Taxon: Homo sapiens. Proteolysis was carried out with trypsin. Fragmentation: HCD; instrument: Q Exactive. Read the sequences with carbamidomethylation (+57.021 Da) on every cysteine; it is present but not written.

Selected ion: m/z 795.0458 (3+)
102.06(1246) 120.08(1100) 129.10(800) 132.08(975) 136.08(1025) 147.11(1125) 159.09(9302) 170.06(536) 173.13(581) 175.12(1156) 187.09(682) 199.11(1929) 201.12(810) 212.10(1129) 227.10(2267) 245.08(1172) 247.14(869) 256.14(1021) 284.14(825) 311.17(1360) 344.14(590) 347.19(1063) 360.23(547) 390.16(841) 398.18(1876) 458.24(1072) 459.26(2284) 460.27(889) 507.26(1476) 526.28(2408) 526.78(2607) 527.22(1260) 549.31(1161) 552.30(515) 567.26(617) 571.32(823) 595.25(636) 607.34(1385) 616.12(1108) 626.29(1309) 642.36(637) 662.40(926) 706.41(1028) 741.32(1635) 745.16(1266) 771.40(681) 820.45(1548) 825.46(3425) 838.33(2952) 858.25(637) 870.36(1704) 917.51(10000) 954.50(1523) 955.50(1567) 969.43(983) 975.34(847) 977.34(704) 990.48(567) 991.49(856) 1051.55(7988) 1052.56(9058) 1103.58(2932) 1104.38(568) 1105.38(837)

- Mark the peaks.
  imm. E	102.06
imm. F	120.08
y(1)-H2O	129.10
y(1)	147.11
imm. W	159.09
int PNV	311.17
int EVD	344.14
y(3)	347.19
int VFI	360.23
int PWN	398.18
int PNVF	458.24
y(8)²⁺	459.26
y(4)	460.27
int PWNE	527.22
y(9)²⁺	552.30
a(5)	567.26
int PNVFI	571.32
b(5)	595.25
y(5)	607.34
int PWNEV	626.29
int PNVFIA	642.36
y(6)	706.41
int PWNEVD	741.32
y(7)	820.45
b(7)	838.33
y(8)	917.51
y(9)	1103.58

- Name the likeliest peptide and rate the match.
  (pyro)-QEAPWNEVDEVWPNVFIAEK [99%]